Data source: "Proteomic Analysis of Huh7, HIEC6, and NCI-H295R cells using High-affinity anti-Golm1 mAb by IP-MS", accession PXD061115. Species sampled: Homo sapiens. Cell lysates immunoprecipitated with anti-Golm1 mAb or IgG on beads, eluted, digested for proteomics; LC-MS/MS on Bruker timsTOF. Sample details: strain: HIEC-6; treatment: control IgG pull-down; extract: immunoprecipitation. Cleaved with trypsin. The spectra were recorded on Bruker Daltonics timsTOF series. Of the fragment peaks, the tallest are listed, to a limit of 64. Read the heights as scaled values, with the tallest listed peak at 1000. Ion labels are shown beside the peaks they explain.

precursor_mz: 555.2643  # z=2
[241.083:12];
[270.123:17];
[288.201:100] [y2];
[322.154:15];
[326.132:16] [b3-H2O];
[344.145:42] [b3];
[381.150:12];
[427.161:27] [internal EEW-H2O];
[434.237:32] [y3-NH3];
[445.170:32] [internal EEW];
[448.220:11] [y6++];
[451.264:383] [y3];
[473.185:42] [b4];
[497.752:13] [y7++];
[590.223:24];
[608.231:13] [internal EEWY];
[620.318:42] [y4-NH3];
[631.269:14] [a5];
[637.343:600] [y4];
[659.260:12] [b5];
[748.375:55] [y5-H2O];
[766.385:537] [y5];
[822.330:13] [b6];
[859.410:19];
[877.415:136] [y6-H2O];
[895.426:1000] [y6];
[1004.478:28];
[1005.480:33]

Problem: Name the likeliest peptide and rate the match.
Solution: DVEEWYIR - 99%

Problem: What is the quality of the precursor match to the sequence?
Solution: The calculated m/z equals 555.2667; accordingly, the error equals -4.4 ppm.

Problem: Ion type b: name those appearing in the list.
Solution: b3, b4, b5 and b6.